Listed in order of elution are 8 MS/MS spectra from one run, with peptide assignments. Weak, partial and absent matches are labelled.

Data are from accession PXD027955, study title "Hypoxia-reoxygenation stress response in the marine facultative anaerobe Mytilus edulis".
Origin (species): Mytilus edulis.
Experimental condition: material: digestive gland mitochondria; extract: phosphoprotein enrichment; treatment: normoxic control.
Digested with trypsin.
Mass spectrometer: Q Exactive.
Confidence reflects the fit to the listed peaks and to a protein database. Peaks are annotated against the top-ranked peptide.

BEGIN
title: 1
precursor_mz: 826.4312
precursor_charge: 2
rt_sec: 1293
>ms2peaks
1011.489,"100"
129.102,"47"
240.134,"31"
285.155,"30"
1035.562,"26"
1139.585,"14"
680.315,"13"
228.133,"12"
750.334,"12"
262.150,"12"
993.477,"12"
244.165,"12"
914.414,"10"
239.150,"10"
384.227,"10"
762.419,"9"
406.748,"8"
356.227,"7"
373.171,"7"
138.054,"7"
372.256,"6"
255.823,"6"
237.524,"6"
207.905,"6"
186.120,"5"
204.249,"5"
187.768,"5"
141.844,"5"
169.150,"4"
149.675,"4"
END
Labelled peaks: y2 +SR (262.150) | y9 (914.414) | y10 +P (1011.489) | y11 +K (1139.585) | b2 +VQ (228.133) | b3 +G (285.155) | b4 +V (384.227) | y10-H2O (993.477) | a4 (356.227)
Best candidate: VQGVQKPPAGQPSDSR via the M+1 peak
Assignment confidence: 90%
Calculated monoisotopic mass: 1649.8485 Da
Intensity explained: 47%
From protein: Constitutive coactivator of PPAR-gamma-like protein 1,Constitutive coactivator of PPAR-gamma-like protein 2 (MEDL_65602, A0A8S3VKE3)
Organism: Mytilus edulis
Stretches of unproven order: V1-Q2, P8-D14, S15-R16

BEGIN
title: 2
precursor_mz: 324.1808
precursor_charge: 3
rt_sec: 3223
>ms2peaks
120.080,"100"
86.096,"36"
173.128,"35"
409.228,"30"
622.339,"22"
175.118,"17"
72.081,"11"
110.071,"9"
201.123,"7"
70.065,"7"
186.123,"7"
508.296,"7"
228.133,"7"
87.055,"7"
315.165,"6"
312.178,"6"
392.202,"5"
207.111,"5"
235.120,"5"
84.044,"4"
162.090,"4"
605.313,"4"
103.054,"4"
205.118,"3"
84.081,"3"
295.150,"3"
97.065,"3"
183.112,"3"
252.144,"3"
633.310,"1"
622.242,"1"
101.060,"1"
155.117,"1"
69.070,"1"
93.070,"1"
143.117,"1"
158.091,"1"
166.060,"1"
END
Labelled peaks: y1 +R (175.118) | y2 +H (312.178) | y3 +P (409.228) | y3^2+ (205.118) | y4 +V (508.296) | y5 +N (622.339) | y1-NH3 (158.091) | y2-NH3 (295.150) | y3-NH3 (392.202) | y5-NH3 (605.313) | a2 (207.111) | internal-SI-CO (173.128) | internal-SI-H2O (183.112) | internal-SI (201.123) | internal-IN (228.133) | internal-PH (235.120) | internal-SIN (315.165) | imm P (70.065) | imm V (72.081) | imm L/I (86.096) | imm N (87.055) | imm H (110.071) | imm F (120.080)
Best candidate: FSINVPHR via the M+1 peak
Assignment confidence: 99%
Calculated monoisotopic mass: 968.5192 Da
Intensity explained: 90%
Stretches of unproven order: F1-I3

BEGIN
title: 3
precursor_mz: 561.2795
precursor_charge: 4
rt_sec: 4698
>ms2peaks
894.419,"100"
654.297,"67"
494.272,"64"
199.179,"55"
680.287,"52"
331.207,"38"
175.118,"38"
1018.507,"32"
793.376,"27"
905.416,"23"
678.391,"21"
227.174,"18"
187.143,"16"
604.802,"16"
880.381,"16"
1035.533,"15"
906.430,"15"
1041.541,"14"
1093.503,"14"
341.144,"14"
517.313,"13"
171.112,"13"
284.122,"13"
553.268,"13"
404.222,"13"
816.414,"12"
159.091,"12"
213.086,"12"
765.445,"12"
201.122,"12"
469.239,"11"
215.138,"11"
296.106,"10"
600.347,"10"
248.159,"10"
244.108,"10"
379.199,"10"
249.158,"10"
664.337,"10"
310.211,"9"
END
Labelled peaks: y1 +R (175.118) | y3 +GV (331.207) | y4 +Y (494.272) | y5 +C[+57.0215] (654.297) | y10 (1093.503) | b2 +GW (244.108) | b8 (905.416) | b9 +I (1018.507) | y7-NH3 (793.376) | internal-PDA (284.122) | internal-PDAG (341.144) | imm W (159.091)
Best candidate: GWIHPDAQIKPDAGVC[+57.0215]YGVR via the M+3 peak
Assignment confidence: 85%
Calculated monoisotopic mass: 2238.1004 Da
Intensity explained: 40%
From protein: SHC1 (MEDL_68939, A0A8S3VSM9)
Organism: Mytilus edulis
Stretches of unproven order: G1-W2, I3-Q8, P11-V15, G18-V19

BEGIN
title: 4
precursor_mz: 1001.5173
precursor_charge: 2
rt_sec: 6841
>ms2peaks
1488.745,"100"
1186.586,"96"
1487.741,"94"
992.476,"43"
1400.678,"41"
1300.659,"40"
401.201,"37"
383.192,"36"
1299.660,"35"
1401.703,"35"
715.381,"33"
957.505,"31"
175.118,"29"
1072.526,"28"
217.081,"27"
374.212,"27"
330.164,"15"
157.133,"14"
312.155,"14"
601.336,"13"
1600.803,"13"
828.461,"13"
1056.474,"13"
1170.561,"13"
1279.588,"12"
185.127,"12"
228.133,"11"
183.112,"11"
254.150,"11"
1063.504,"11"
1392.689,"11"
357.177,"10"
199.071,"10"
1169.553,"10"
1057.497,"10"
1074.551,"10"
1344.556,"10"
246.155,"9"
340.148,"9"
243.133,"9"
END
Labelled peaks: y1 +R (175.118) | y2 +A (246.155) | y3 +Q (374.212) | y5 +NL (601.336) | y6 +N (715.381) | y7 +I (828.461) | y8 +E (957.505) | y9 +D (1072.526) | y10 +N (1186.586) | y11 +L (1299.660) | y13 +ST (1487.741) | y14 +I (1600.803) | b2 +AL (185.127) | b4 +SE (401.201) | b13 (1400.678) | y10-NH3 (1169.553) | b3-H2O (254.150) | b4-H2O (383.192) | a2 (157.133) | internal-SE-H2O (199.071) | internal-SE (217.081) | internal-LN (228.133) | internal-EI (243.133) | internal-LSE-H2O (312.155) | internal-LSE (330.164) | internal-EIN (357.177) | y10-NH3 isotope (1170.561) | y11 isotope (1300.659) | y13 isotope (1488.745)
Best candidate: ALSEISTLNDEINNLQAR via the M+1 peak
Assignment confidence: 99%
Calculated monoisotopic mass: 2000.0174 Da
Intensity explained: 83%
From protein: BICD (MEDL_60630, A0A8S3V3Q7)
Organism: Mytilus edulis
Stretches of unproven order: A1-L2, S3-E4, S6-T7, N14-L15

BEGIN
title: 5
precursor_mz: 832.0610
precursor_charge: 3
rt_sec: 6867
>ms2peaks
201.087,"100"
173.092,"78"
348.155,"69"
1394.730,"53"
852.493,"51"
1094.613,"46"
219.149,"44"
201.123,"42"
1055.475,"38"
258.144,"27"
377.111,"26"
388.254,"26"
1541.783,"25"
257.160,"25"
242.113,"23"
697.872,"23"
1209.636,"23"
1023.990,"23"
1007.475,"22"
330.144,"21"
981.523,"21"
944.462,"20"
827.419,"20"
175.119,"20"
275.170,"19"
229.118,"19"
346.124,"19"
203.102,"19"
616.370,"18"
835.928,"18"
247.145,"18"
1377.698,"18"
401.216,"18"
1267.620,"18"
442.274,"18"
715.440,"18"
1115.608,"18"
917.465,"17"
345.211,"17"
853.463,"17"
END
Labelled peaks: y2 +QK (275.170) | y3 +L (388.254) | y5 +EV (616.370) | y6 +V (715.440) | y7 +H (852.493) | y8 +E (981.523) | y9 +L (1094.613) | y10 +D (1209.636) | y12 +GQ (1394.730) | y12^2+ (697.872) | y13 +F (1541.783) | y14^2+ +E (835.928) | y17^2+ +C[+57.0215]SE (1023.990) | b2 +EA (201.087) | b3 +F (348.155) | y2-H2O (257.160) | y2-NH3 (258.144) | y12-NH3 (1377.698) | y14-NH3^2+ (827.419) | b3-H2O (330.144) | a2 (173.092) | internal-DL-CO (201.123) | internal-FV-CO (219.149) | internal-DL (229.118) | internal-FV (247.145) | internal-SEE (346.124) | internal-C[+57.0215]SE (377.111)
Best candidate: EAFVC[+57.0215]SEEFGQDLEHVEVLQK via the M+1 peak
Assignment confidence: 99%
Calculated monoisotopic mass: 2492.1530 Da
Intensity explained: 77%
From protein: SPTA (MEDL_68691, A0A8S3VPY6)
Organism: Mytilus edulis
Stretches of unproven order: E1-A2, C5-E7, G10-Q11, E17-V18, Q20-K21

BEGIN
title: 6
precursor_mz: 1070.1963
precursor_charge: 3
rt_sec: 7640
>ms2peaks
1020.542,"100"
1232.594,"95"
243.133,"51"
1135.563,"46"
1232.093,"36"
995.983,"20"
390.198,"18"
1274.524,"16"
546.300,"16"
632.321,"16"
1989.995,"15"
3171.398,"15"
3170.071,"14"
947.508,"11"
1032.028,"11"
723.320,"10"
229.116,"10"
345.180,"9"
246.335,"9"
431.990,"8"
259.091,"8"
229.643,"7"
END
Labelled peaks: y5 (546.300) | y9 (1020.542) | y10 +D (1135.563) | y17^2+ (995.983) | y21^2+ (1232.594) | b2 +LE (243.133) | b5 +LEF (632.321) | internal-EE (259.091) | internal-LEF (390.198)
Best candidate: LELEFLPVYNPN[+0.9840]EEEKQDPTLYASNVR
Assignment confidence: 60%
Also possible: LELEFLPVYNPNEEEKQDPTLYASNVR via the M+1 peak (confidence 10%); LELEFLPVYNPNEEEKQ[+0.9840]DPTLYASNVR (confidence 10%)
Deamidation and a 13C precursor both add about 1 Da.
From protein: Sulfhydryl light chain (MEDL_3113, A0A8S3PY01)
Organism: Mytilus edulis

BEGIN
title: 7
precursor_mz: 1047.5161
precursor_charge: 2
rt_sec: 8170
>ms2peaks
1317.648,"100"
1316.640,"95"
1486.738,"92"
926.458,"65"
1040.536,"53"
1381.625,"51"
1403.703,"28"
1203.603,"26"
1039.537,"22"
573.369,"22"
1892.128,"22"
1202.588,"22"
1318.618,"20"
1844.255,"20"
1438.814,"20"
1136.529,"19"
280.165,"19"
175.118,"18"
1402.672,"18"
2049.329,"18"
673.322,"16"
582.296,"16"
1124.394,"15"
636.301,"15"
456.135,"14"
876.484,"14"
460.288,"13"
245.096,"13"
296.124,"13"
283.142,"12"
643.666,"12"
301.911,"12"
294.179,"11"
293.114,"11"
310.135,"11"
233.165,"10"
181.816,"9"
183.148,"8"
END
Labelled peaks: y1 +R (175.118) | y4 +ATL (460.288) | y5 +I (573.369) | y8 +TSD (876.484) | y9 +Y (1039.537) | y10 +Y (1202.588) | y11 +N (1316.640) | y13 +GI (1486.738) | b12 (1318.618) | y9 isotope (1040.536) | y11 isotope (1317.648)
Best candidate: GSSDFLGINYYTSDIATLR via the M+1 peak
Assignment confidence: 99%
Calculated monoisotopic mass: 2092.0113 Da
Intensity explained: 48%
From protein: beta-glucosidase (MEDL_24477, A0A8S3RN05)
Organism: Mytilus edulis
Stretches of unproven order: G1-L6, G7-I8, S13-D14, A16-L18

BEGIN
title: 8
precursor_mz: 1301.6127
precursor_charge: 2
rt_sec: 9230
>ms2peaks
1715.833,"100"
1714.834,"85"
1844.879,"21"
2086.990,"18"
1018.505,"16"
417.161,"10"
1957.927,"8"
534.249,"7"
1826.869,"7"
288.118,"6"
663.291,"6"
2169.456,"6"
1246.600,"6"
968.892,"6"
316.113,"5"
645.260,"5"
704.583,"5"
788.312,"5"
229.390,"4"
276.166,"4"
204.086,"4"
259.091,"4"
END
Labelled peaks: none made
Best candidate: unknown